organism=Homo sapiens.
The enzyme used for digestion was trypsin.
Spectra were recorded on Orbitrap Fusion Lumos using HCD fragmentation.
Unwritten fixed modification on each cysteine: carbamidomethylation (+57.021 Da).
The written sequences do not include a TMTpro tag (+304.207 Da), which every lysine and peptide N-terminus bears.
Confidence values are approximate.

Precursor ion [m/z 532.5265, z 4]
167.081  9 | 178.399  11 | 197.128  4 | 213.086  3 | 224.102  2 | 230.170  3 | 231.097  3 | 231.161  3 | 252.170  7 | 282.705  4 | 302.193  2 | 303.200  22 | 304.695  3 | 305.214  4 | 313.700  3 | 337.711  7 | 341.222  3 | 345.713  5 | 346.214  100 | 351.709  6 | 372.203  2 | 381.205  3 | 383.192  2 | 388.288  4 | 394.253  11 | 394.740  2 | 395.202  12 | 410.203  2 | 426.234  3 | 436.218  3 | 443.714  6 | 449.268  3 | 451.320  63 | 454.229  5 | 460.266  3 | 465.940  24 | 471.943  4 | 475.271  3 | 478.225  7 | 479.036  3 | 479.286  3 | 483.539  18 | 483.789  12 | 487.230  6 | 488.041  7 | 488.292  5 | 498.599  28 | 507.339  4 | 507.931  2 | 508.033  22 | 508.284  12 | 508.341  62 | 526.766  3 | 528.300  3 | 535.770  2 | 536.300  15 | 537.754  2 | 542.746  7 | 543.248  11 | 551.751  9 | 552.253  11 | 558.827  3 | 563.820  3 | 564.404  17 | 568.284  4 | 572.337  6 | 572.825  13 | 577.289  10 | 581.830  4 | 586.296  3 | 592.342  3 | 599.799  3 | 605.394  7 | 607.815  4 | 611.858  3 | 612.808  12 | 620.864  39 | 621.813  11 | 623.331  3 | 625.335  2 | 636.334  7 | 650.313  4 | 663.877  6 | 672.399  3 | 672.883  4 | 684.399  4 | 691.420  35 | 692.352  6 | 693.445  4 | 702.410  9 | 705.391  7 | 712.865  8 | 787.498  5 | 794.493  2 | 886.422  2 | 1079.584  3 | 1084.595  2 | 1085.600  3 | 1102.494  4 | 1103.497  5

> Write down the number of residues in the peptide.
It contains 13 residues.

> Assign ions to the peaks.
451.32  y1 +K
508.34  y2 +G
605.39  y3 +P
303.20  y3(2+)
231.16  b1(2+) +R
304.70  b2(2+) +F
395.20  b3(2+) +T[+79.9663]
535.77  b6(2+) +PPS
586.30  b7(2+) +T
621.81  b8(2+) +A
337.71  y4-H3PO4(2+)
787.50  y5-H3PO4
394.25  y5-H3PO4(2+)
572.34  y9-H3PO4(2+)
620.86  y10-H3PO4(2+)
691.42  b3-H3PO4
346.21  b3-H3PO4(2+)
394.74  b4-H3PO4(2+)
526.77  b6-H2O(2+)
577.29  b7-H2O(2+)
572.83  b8-H3PO4(2+)
612.81  b8-H2O(2+)
712.87  b10-H3PO4(2+)
508.03  parent-H3PO4(4+)
383.19  int. PPST
454.23  int. PPSTA
305.21  whole tag
508.28  parent-H3PO4(4+) isotope

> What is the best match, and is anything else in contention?
RFT[+79.9663]PPSTALS[+79.9663]PGK
Confidence: high

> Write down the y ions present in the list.
y1, y2 and y3.

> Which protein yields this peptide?
Runt-related transcription factor 1 (RUNX1, Q01196), residues 12 to 24.

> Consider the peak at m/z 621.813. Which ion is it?
m/z 621.813: b8(2+), the first 8 residues (RFTPPSTA), charge 2+.